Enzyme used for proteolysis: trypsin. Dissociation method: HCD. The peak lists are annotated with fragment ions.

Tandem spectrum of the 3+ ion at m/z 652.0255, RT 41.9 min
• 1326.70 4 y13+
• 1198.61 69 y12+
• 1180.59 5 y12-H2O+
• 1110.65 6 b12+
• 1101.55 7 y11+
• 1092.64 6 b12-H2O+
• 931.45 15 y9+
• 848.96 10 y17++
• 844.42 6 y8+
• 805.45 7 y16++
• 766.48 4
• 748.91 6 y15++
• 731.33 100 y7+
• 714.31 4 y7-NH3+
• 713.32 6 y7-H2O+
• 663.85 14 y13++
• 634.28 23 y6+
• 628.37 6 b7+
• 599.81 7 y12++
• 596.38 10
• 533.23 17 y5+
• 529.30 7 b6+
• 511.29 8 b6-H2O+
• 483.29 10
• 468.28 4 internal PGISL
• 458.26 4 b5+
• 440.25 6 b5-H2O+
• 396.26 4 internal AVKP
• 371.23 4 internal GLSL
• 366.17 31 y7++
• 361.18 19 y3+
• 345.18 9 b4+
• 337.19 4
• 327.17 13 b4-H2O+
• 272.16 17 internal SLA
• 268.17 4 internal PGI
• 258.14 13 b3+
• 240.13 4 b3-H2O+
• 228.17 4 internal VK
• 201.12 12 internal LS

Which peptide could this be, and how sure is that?
SGLSLAVKPGISLPTGDADR, probability 99%